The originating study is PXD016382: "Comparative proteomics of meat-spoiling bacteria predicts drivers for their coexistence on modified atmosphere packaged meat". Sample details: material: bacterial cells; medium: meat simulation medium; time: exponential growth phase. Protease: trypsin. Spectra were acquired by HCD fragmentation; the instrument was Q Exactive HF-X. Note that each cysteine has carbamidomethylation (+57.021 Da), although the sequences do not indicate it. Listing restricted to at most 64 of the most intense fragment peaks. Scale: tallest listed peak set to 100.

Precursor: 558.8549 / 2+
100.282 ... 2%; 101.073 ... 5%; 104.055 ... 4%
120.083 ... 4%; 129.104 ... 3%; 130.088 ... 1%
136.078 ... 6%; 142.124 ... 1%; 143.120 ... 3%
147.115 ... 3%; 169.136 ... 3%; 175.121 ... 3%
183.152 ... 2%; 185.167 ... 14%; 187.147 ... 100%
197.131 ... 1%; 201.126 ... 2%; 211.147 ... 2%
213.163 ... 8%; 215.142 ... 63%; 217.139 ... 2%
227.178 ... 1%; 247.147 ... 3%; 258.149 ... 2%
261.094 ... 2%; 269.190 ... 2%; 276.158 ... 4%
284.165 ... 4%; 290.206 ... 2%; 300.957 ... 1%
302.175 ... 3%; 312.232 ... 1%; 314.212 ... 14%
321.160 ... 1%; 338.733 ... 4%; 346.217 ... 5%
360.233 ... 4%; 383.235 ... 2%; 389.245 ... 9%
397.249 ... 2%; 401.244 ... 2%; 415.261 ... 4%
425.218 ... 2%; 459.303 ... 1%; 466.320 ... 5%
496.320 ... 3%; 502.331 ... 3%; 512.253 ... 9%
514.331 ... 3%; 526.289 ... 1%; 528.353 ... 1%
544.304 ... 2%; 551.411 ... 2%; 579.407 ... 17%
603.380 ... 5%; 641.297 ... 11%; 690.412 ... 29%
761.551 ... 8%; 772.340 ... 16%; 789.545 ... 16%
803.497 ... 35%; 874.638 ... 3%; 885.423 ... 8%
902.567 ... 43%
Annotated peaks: y1-H2O (129.104); y1-NH3 (130.088); y1 (147.115); int. LV-CO (185.167); a2 (187.147); b2-H2O (197.131); int. IS (201.126); int. LV (213.163); b2 (215.142); int. IL (227.178); y2-H2O (258.149); y2 (276.158); int. IST-H2O (284.165); int. IST (302.175); b3 (314.212); y3 (389.245); int. VIST (401.244); int. ISTI (415.261); b5-H2O (496.320); y4 (502.331); b5 (514.331); y5 (603.380); y6 (690.412); y7 (803.497); y8 (902.567)
Proposed peptide: TLVISTILEK
Conf.: near certain
PTMs: none | Elemental formula: C51H93N11O16 | Monoisotopic mass: 1115.6802 Da | Explained intensity: 68% | Bond coverage: 8 of 9 | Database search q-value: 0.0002 | Species: Carnobacterium maltaromaticum
Likely also present: RPVILPIIMESSYR (3+), giving y1 (175.121); y3 (425.218); b4 (466.320); y4 (512.253); b5 (579.407); y5 (641.297); y6 (772.340); b7 (789.545); y7 (885.423)